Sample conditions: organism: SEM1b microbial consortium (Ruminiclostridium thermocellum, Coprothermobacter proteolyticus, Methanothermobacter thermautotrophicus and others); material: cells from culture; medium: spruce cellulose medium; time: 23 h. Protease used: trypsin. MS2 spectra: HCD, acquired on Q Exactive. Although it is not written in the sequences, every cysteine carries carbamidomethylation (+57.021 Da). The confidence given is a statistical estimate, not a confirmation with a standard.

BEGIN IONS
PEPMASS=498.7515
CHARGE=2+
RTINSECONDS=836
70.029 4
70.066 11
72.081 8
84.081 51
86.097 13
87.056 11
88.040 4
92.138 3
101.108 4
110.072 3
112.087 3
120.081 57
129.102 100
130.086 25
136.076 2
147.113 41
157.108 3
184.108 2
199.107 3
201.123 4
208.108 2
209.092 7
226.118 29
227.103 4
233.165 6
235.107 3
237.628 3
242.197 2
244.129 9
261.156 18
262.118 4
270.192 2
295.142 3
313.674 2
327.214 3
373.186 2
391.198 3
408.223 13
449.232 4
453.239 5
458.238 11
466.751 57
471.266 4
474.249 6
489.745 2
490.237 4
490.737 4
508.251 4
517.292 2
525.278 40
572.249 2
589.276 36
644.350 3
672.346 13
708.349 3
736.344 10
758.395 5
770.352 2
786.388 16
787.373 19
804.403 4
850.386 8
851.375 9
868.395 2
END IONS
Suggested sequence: RLGM(ox)DFNK, probability 0.99
Elemental formula: C42H69N13O13S
Precursor mass error: +2.6 ppm
Backbone bonds with an ion: 6 of 7
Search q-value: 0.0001
Organism: Coprothermobacter proteolyticus
Observed mass: 995.488 Da
Peak annotations: 84.081 (imm. K-NH3), 86.097 (imm. L/I), 87.056 (imm. N), 88.040 (imm. D), 101.108 (imm. K), 112.087 (imm. R-NH3), 120.081 (imm. F), 129.102 (y1-H2O), 130.086 (y1-NH3), 147.113 (y1), 237.628 (b4²⁺), 242.197 (a2), 244.129 (y2-NH3), 261.156 (y2), 270.192 (b2), 295.142 (b5²⁺), 327.214 (b3), 391.198 (y3-NH3), 408.223 (y3), 466.751 (parent-CH4SO²⁺), 474.249 (b4), 489.745 (parent-H2O²⁺), 490.237 (parent-NH3²⁺), 490.737 (parent-NH3²⁺ iso1), 525.278 (b5-CH4SO), 572.249 (b5-NH3), 589.276 (b5), 672.346 (b6-CH4SO), 708.349 (a6), 736.344 (b6), 786.388 (b7-CH4SO), 850.386 (b7)